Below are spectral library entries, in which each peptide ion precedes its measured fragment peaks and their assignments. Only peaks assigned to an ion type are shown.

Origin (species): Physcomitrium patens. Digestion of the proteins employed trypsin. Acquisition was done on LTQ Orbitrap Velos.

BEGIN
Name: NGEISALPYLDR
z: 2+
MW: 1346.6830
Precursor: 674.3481
172.071 = 21 b2
175.118 = 15 y1
284.087 = 15 b3-NH3
301.113 = 99 b3
646.316 = 48 y5-NH3
663.344 = 388 y5
776.428 = 230 y6
847.465 = 225 y7
934.496 = 1000 y8
1047.580 = 663 y9
END
Assignment confidence: near certain

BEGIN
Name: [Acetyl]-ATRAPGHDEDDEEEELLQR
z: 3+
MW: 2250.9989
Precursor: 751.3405
416.261 = 110 y3
442.240 = 149 b4
529.345 = 154 y4
596.313 = 594 b6
658.386 = 326 y5
705.378 = 140 a7
733.372 = 124 b7
787.429 = 646 y6
848.399 = 432 b8
898.456 = 128 y7-H2O
916.472 = 859 y7
977.442 = 272 b9
1027.500 = 230 y8-H2O
1045.513 = 720 y8
1092.469 = 476 b10
1160.539 = 798 y9
1189.488 = 114 b11-H2O
1207.495 = 941 b11
1257.552 = 95 y10-H2O
1275.566 = 982 y10
1318.529 = 87 b12-H2O
1336.538 = 544 b12
1386.593 = 267 y11-H2O
1404.613 = 748 y11
1519.635 = 1000 y12
1594.627 = 359 b14
1656.699 = 91 y13
1723.666 = 601 b15
1810.754 = 209 y15
END
Assignment confidence: near certain

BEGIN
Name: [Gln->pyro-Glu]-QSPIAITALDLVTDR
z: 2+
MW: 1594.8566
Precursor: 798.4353
296.124 = 23 b3
381.212 = 64 a4
391.194 = 20 y3
409.208 = 120 b4
480.245 = 126 b5
593.334 = 18 b6
603.346 = 41 y5
718.375 = 55 y6
831.454 = 72 y7
902.496 = 128 y8
1003.542 = 1000 y9
1116.625 = 395 y10
1187.665 = 214 y11
END
Assignment confidence: near certain

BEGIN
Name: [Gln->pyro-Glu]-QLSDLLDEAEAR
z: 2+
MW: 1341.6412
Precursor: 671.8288
175.119 = 12 y1
197.128 = 16 a2
203.066 = 12 int(SD)
225.123 = 27 b2
246.156 = 45 y2
312.154 = 21 b3
375.198 = 30 y3
409.171 = 104 b4-H2O
427.181 = 271 b4
446.236 = 68 y4
512.269 = 57 a5
540.267 = 95 b5
575.277 = 197 y5
653.352 = 74 b6
690.304 = 806 y6
785.377 = 30 y7-H2O
803.387 = 1000 y7
897.421 = 54 b8
916.470 = 203 y8
968.458 = 41 b9
END
Assignment confidence: near certain

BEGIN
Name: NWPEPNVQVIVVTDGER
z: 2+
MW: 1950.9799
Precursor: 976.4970
273.134 = 49 a2
301.129 = 23 b2
311.171 = 17 int(PNV)
361.182 = 36 y3
439.229 = 17 int(PNVQ)
537.265 = 17 int(PEPNV)
538.298 = 23 int(PNVQV)
577.255 = 31 y5
676.324 = 59 y6
775.392 = 109 y7
888.476 = 202 y8
987.544 = 172 y9
1115.602 = 313 y10
1214.670 = 145 y11
1425.766 = 1000 y13
1651.860 = 724 y15
END
Assignment confidence: near certain

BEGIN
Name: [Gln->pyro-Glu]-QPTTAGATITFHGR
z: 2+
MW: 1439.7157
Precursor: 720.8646
232.140 = 11 y2
369.199 = 26 y3
393.177 = 103 b4-H2O
411.187 = 37 b4
464.214 = 71 b5-H2O
482.223 = 36 b5
515.774 = 17 y10++
516.269 = 39 y4
521.237 = 16 b6-H2O
539.246 = 62 b6
610.283 = 20 b7
617.316 = 138 y5
693.323 = 26 b8-H2O
730.398 = 106 y6
831.446 = 327 y7
902.485 = 150 y8
941.488 = 61 y9-H2O
959.505 = 1000 y9
1030.543 = 344 y10
1440.718 = 180 prec
END
Assignment confidence: near certain